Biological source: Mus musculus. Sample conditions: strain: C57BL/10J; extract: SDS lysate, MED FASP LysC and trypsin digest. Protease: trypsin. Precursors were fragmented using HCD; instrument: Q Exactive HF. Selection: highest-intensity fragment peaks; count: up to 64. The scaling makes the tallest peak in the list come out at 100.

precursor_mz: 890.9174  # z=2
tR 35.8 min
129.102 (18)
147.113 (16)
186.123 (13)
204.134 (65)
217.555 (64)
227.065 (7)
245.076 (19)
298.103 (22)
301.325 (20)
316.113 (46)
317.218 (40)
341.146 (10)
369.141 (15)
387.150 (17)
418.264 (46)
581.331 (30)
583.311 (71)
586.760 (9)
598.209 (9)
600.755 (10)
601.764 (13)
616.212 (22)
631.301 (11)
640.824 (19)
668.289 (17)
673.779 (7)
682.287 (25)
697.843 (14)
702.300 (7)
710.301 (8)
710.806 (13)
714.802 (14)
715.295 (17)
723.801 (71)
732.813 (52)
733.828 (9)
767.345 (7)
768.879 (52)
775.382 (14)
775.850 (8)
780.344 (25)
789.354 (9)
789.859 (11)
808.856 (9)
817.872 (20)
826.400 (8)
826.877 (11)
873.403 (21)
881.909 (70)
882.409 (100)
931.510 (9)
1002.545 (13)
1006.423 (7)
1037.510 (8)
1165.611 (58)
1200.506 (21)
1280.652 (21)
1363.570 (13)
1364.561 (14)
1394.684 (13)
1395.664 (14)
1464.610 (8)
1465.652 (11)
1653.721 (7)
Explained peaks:
- 147.113: y1 +K
- 204.134: y2 +G
- 317.218: y3 +I
- 418.264: y4 +T
- 581.331: y5 +Y
- 931.510: y8 +RGH
- 1002.545: y9 +A
- 1165.611: y10 +Y
- 583.311: y10++
- 1280.652: y11 +N[Deamidated]
- 640.824: y11++
- 1394.684: y12 +N
- 697.843: y12++
- 768.879: y14++ +AA
- 826.400: y15++ +D
- 245.076: b2 +ED
- 316.113: b3 +A
- 387.150: b4 +A
- 616.212: b6 +NN[Deamidated]
- 1006.423: b9 +YAR
- 1200.506: b11 +GH
- 600.755: b11++
- 1363.570: b12 +Y
- 682.287: b12++
- 1464.610: b13 +T
- 732.813: b13++
- 789.354: b14++ +I
- 817.872: b15++ +G
- 129.102: y1-H2O
- 186.123: y2-H2O
- 227.065: b2-H2O
- 298.103: b3-H2O
- 369.141: b4-H2O
- 598.209: b6-H2O
- 673.779: b12-NH3++
- 723.801: b13-H2O++
- 780.344: b14-H2O++
- 808.856: b15-H2O++
- 881.909: p-H2O++
- 882.409: p-NH3++
- 789.859: b14++ M+1
Best match: EDAANN[Deamidated]YARGHYTIGK (0.99)
Modified residues: deamidation on N6
Chemical formula: C76H113N23O27
Theoretical neutral mass: 1779.8176 Da
Mass error: +1.5 ppm
Cleavages seen: 14 of 15
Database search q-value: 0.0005
Neutral mass: 1779.820 Da
Order not fixed by the main ion series: G10-H11